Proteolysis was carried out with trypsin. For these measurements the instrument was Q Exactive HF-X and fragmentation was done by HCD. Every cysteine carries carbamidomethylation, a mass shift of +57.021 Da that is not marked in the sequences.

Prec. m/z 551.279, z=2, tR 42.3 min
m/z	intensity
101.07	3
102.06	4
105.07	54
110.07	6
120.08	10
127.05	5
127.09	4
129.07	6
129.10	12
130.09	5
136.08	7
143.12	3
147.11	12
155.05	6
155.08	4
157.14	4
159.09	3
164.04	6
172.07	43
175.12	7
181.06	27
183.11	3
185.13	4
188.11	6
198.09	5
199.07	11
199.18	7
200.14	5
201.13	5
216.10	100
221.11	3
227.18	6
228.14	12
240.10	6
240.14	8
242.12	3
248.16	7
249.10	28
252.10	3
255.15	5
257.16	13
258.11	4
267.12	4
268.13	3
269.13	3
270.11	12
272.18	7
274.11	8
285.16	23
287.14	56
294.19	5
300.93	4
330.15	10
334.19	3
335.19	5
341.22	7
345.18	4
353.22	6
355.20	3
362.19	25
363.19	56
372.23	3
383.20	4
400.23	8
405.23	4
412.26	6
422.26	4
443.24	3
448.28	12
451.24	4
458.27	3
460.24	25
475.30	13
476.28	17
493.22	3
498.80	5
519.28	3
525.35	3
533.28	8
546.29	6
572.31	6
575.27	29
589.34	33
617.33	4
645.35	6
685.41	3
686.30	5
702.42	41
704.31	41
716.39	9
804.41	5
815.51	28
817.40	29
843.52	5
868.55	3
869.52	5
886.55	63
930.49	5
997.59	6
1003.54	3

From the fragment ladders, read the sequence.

The precursor, m/z 551.279 with charge state 2+, has neutral mass 1100.543 Da.

In the y series, reading runs from the C-terminus and begins at water plus a proton (19.018):
y1 175.12: +156.10 = R
y2 272.18: +97.06 = P
y4 460.24: +188.06 = tentatively G + M, or S + T, order unknown
y5 575.27: +115.03 = maybe D
y6 704.31: +129.04 = E
y7 817.40: +113.09 = L/I
y8 930.49: +113.09 = L/I
MH+ minus the last y ion: 171.06 = tentatively G + N, order unknown

Beginning at a proton (1.007), read the b ions from the N-terminus:
b2 172.07: +171.06 = tentatively G + N, order unknown
b3 285.16: +113.09 = L/I

Putting the steps together: [171.06]LLE[115.03][188.06]PR. This is not a full sequence. Read L as L or I.

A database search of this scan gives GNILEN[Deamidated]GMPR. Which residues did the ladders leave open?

171.06 = GN (calculated 171.064)
115.03 = N[Deamidated] (calculated 115.027)
188.06 = GM (calculated 188.062)
Its calculated mass is 1100.528 Da, and the precursor gives 1100.543.

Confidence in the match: 99%
Assignments: 172.07 -> b2, 704.31 -> y6, 817.40 -> y7, 575.27 -> y5, 460.24 -> y4, 285.16 -> b3, 257.16 -> a3, 175.12 -> y1, 272.18 -> y2, 155.05 -> b2-17, 686.30 -> y6-18, 255.15 -> y2-17, 930.49 -> y8, 102.06 -> E immonium, 268.13 -> b3-17